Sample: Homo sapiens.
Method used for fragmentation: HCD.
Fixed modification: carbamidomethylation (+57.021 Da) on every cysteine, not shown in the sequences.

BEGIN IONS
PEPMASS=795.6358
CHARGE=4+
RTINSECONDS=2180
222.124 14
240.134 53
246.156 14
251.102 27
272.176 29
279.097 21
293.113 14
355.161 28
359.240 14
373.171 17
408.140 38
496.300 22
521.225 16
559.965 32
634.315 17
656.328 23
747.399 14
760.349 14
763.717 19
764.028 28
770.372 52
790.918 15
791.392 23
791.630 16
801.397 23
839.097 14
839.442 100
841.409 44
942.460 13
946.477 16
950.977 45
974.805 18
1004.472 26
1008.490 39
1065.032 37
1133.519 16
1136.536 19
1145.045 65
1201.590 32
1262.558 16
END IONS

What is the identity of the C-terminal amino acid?
Arginine (R)

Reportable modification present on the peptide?
Nope.

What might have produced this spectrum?
EKDYELLCLDGTRKPVEEYANCHLAR, confident, 99%

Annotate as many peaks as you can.
240.134: b2-H2O | 246.156: y2 | 251.102: int DY-CO | 279.097: int DY | 293.113: int YE | 355.161: b3-H2O | 359.240: y3 | 373.171: b3 | 408.140: int DYE | 496.300: y4 | 521.225: int DYEL | 634.315: y16³⁺ | 656.328: y5 | 760.349: b6-H2O | 770.372: y6 | 801.397: y20³⁺ | 839.097: y21³⁺ | 841.409: y7 | 942.460: y16-NH3²⁺ | 950.977: y16²⁺ | 974.805: y24³⁺ | 1004.472: y8 | 1008.490: y17²⁺ | 1065.032: y18²⁺ | 1133.519: y9 | 1136.536: y19-NH3²⁺ | 1145.045: y19²⁺ | 1201.590: y20²⁺ | 1262.558: y10

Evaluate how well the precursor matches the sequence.
The expected m/z is 795.6367, making the error -1.1 ppm.

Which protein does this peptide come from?
Serotransferrin (TF, P02787), residues 575 to 600.

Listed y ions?
y2, y3, y4, y5, y6, y7, y8, y9, y10, y16, y17, y18, y19, y20, y21 and y24.

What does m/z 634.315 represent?
The ion at m/z 634.315 is y16³⁺, corresponding to the last 16 residues (GTRKPVEEYANCHLAR), charge 3+.